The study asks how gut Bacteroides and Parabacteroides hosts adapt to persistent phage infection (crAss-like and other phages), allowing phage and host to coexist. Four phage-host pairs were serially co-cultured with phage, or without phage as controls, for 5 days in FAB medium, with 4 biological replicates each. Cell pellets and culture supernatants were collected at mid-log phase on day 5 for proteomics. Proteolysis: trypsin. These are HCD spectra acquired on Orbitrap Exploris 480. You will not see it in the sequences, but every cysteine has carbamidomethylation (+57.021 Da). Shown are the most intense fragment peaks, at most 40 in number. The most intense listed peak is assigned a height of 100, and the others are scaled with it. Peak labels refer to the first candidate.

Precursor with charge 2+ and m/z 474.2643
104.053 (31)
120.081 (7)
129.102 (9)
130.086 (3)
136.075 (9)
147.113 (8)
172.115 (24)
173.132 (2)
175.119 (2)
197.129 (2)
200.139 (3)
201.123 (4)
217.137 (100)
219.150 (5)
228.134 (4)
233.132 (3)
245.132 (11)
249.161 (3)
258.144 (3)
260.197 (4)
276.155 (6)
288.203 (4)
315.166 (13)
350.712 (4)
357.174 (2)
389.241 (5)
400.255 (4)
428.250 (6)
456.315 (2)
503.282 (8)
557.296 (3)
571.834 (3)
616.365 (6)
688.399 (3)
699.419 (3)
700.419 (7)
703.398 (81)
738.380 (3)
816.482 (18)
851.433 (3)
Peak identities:
147.113  y1+
276.155  y2+
389.241  y3+
503.282  y4+
616.365  y5+
703.398  y6+
816.482  y7+
245.132  b2+
129.102  y1-H2O+
130.086  y1-NH3+
258.144  y2-H2O+
217.137  a2+
200.139  LN-CO internal
201.123  IS internal
228.134  LN internal
315.166  SLN internal
357.174  NIE internal
428.250  ISLN internal
104.053  Imm-M
Best match: MISLNIEK
Conf.: firm, 99%
Mods: none
Formula: C41H74N10O13S
Calculated mass: 946.5158 Da
Error: -1.8 ppm
Bond coverage: 7 of 7
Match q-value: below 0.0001